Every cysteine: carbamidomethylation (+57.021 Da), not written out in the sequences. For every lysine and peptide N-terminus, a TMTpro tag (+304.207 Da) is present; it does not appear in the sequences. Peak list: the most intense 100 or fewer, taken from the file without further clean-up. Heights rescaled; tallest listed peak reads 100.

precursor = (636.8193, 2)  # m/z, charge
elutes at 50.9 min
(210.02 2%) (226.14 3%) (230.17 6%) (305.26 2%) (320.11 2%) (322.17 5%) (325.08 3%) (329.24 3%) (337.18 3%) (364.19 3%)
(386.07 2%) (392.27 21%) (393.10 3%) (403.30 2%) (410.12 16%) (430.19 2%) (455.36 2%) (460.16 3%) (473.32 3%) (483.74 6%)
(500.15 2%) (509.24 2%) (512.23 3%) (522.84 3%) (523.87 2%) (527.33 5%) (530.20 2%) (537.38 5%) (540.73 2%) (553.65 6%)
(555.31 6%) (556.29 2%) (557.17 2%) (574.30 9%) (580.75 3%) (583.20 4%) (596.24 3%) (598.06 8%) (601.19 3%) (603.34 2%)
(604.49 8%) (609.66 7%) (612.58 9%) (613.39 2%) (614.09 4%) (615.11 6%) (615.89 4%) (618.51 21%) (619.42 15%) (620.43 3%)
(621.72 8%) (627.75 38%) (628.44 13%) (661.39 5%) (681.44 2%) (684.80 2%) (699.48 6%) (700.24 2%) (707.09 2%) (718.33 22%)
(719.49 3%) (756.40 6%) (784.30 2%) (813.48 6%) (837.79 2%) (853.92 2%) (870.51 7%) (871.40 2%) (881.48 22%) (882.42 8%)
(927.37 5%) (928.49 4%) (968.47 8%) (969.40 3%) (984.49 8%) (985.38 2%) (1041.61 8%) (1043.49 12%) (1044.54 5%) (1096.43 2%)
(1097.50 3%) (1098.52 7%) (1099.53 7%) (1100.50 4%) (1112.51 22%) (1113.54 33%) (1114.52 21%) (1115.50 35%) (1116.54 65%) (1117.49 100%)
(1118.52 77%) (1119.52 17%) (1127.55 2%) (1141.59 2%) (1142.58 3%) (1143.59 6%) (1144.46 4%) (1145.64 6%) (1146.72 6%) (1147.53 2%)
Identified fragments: y5 at 403.30, y6 at 460.16, y8 at 574.30, y9 at 661.39, y10 at 718.33, y11 at 881.48, b1 at 392.27, b2 at 555.31, b4 at 699.48, b5 at 756.40, b6 at 813.48, b7 at 870.51, b8 at 927.37, b9 at 984.49, b10 at 1041.61, b11 at 1098.52, b2-H2O at 537.38, b4-H2O at 681.44, a1 at 364.19, a2 at 527.33, precursor-H2O 2+ at 627.75, b1 isotope at 393.10, y10 isotope at 719.49, b7 isotope at 871.40, y11 isotope at 882.42, b8 isotope at 928.49, b9 isotope at 985.38
Proposed sequence: SYGSGGGGGGGR (confidence 0.99)
Mods: only the fixed ones
Elemental formula: C45[13C]7H82N16[15N]2O19
Explained intensity: 24%
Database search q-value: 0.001
Organism: Homo sapiens
Peptide ends: one end was not made by the enzyme

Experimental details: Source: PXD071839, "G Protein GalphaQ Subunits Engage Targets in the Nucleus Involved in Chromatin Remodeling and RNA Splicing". Biological source: Homo sapiens. Sample conditions: strain: HEK293A; material: cells; extract: streptavidin pulldown of biotinylated proteins; multiplexed conditions: Galphaq(Q209L)-TurboID, Galphaq(wild type)-TurboID, TurboID-CaaX control. Proteins were proteolysed with trypsin. The peptide ions were fragmented by CID; the mass spectrometer was Orbitrap Fusion. Expect fragment mass errors of up to 0.5 m/z.